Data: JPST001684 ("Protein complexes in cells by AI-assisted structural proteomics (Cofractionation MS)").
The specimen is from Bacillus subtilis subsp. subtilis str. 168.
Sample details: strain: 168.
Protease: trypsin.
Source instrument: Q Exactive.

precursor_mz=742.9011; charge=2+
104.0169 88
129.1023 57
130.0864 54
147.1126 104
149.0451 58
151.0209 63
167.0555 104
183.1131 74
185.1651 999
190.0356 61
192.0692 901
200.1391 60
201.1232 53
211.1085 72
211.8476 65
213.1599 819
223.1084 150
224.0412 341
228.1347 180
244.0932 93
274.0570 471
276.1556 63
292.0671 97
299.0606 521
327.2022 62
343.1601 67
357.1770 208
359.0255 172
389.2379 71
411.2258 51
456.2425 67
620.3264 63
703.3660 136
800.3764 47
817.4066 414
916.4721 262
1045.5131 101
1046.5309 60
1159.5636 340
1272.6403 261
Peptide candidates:
  LVLNEVNGQEIEK (confident, 99%)
Modified residues: none
Precursor mass error: -0.4 ppm
Protein match: L-arabinose isomerase (araA, P94523)
Position in protein: 401-413
Species: Bacillus subtilis
Stretches of unproven order: L1-V2, G8-E10
Annotated peaks: 129.1023 (y1-18); 130.0864 (y1-17); 147.1126 (y1); 185.1651 (a2); 200.1391 (internal LN-28); 213.1599 (b2); 228.1347 (internal LN); 244.0932 (internal NE); 276.1556 (y2); 327.2022 (internal VLN); 343.1601 (internal NEV); 357.1770 (internal LNE); 389.2379 (y3); 456.2425 (internal VLNE); 703.3660 (y6); 800.3764 (y7-17); 817.4066 (y7); 916.4721 (y8); 1045.5131 (y9); 1159.5636 (y10); 1272.6403 (y11)